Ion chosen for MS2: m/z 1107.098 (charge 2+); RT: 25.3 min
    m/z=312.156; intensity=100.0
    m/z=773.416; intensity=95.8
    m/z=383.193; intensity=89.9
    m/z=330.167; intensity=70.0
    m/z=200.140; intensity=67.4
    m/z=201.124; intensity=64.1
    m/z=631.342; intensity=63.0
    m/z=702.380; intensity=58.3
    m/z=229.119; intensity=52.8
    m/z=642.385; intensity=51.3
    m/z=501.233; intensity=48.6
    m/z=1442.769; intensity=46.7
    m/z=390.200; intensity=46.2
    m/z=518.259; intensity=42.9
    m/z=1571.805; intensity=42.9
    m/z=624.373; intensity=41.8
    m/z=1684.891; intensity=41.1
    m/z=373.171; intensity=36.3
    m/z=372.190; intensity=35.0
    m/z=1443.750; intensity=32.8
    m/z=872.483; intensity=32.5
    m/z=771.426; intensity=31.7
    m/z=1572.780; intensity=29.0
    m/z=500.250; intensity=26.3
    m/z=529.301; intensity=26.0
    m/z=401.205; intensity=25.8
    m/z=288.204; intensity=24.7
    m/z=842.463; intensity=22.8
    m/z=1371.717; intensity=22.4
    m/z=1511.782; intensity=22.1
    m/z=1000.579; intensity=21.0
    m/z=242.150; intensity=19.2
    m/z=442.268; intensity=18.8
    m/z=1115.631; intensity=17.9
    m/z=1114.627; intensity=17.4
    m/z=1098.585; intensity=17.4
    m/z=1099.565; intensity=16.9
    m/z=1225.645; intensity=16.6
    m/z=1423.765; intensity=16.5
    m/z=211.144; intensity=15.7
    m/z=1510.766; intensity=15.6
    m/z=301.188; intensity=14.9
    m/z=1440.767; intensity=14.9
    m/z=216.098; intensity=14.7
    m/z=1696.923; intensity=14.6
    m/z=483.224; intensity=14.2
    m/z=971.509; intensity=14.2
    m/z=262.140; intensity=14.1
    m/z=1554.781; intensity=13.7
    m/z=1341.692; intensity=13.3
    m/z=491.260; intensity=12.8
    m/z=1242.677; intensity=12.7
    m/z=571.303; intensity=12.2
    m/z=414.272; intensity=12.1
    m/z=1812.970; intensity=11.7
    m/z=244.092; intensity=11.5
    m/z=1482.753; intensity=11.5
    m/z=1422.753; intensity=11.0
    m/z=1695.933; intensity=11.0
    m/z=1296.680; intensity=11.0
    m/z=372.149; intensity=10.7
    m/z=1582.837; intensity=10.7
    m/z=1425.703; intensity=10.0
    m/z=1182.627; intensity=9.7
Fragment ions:
262.140  y2+
390.200  y3+
518.259  y4+
631.342  y5+
702.380  y6+
773.416  y7+
872.483  y8+
1000.579  y9+
1114.627  y10+
1242.677  y11+
1371.717  y12+
1442.769  y13+
1571.805  y14+
1684.891  y15+
1812.970  y16+
229.119  b2+
330.167  b3+
401.205  b4+
529.301  b5+
642.385  b6+
771.426  b7+
842.463  b8+
971.509  b9+
1099.565  b10+
1341.692  b12+
1440.767  b13+
1582.837  b15+
1695.933  b16+
372.190  y3-H2O+
373.171  y3-NH3+
500.250  y4-H2O+
501.233  y4-NH3+
1225.645  y11-NH3+
1554.781  y14-NH3+
312.156  b3-H2O+
383.193  b4-H2O+
624.373  b6-H2O+
1422.753  b13-H2O+
1423.765  b13-NH3+
201.124  a2+
1098.585  parent-NH3++
200.140  int(AK)
216.098  int(QD-CO)
242.150  int(LQ)
244.092  int(QD)
301.188  int(TAK)
372.149  int(EQN)
414.272  int(LTAK)
442.268  int(AKLE)
1115.631  y10+ isotope
1696.923  b16+ isotope
Interpretation: DLTAKLEAEQNKVAALQQDK
Confidence: almost certain, 99%
Calculated mass: 2212.1699 Da | Explained intensity: 88% | Backbone bonds with an ion: 17 of 19 | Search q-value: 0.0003 | Protein match: OmpA-like domain-containing protein (NITMOv2_2507, A0A0K2GD97) | Neutral mass: 2212.181 Da

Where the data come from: The sample was prepared from Nitrospira moscoviensis. Conditions of this sample: strain: M-1; genome: NZ_CP011801.1; material: cells; medium: NOB mineral salts medium with nitrite; setting: membrane bioreactor, steady state; extract: membrane protein fraction (DDM solubilised). Protease for the digest: trypsin. Instrument: Q Exactive.